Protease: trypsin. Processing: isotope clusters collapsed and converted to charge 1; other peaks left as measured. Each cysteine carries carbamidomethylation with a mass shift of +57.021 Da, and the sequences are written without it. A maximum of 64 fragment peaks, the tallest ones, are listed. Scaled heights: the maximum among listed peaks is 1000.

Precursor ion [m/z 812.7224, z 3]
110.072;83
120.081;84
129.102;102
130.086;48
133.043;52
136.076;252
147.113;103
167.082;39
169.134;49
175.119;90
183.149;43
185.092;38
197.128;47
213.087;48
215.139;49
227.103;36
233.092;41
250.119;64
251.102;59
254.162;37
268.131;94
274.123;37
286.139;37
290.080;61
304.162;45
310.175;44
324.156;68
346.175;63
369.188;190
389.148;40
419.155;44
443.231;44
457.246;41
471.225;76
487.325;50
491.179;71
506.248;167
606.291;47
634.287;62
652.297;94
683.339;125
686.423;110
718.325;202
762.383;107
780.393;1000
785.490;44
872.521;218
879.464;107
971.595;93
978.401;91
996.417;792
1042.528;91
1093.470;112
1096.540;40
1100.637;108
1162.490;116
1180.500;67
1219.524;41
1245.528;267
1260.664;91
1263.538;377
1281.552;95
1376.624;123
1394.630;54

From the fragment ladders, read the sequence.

The precursor at m/z 812.7224 with charge 3+ has a neutral mass of 2435.145 Da.

y-ion ladder, read starting at the C-terminus, from H2O plus a proton (19.018):
y1 147.113: +128.095 = K
y2 310.175: +163.062 = Y
y3 457.246: +147.071 = F
y5 683.339: +226.093 = maybe E + P; order not shown
y6 780.393: +97.054 = P
y7 879.464: +99.071 = V
y8 1042.528: +163.064 = Y
From: last y ion; to: whole peptide (MH+); difference: 1393.62 = an unresolved gap

Stepping through the b ions from the N-terminus, beginning from a proton (1.007):
b2 254.162: +253.155 = maybe P + R; order not shown
b3 369.188: +115.026 = D
b4 506.248: +137.060 = H
b6 718.325: +212.077 = maybe D + P; order not shown
b8 996.417: +278.092 = maybe D + Y, or F + M, or M + M(+15.99); order not shown
b9 1093.470: +97.053 = P
b10 1180.500: +87.030 = S
b11 1281.552: +101.052 = T
b12 1394.630: +113.078 = L/I

The steps fix [253.155]DH[212.077][278.092]PSTLYVP[226.093]FYK, where a mass stands for residues that they leave open. Leu and Ile weigh the same, so both are written L.

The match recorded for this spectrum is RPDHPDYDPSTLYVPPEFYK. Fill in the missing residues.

253.155: RP, 253.154 by calculation
212.077: PD, 212.080 by calculation
278.092: YD, 278.090 by calculation
226.093: PE, 226.095 by calculation
Calculated mass 2435.143 Da; observed 2435.145 Da.

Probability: 99%
Peak identities: 780.393 (y6), 996.417 (b8), 1263.538 (b11-18), 136.076 (imm(Y)), 718.325 (b6), 369.188 (b3), 506.248 (b4), 683.339 (y5), 1376.624 (b12-18), 1162.490 (b10-18), 1093.470 (b9), 762.383 (y6-18), 879.464 (y7), 147.113 (y1), 129.102 (y1-18), 1281.552 (b11), 268.131 (PST-18 internal), 1042.528 (y8), 978.401 (b8-18), 120.081 (imm(F)), 110.072 (imm(H)), 471.225 (PPEF internal), 491.179 (PDYD internal), 324.156 (PPE internal), 1180.500 (b10), 634.287 (PPEFY internal), 1394.630 (b12), 169.134 (VP-28 internal), 215.139 (TL internal), 213.087 (PD internal), 130.086 (y1-17), 197.128 (VP internal), 310.175 (y2), 457.246 (y3), 167.082 (PS-18 internal), 185.092 (PS internal), 254.162 (b2), 286.139 (PST internal), 227.103 (PE internal)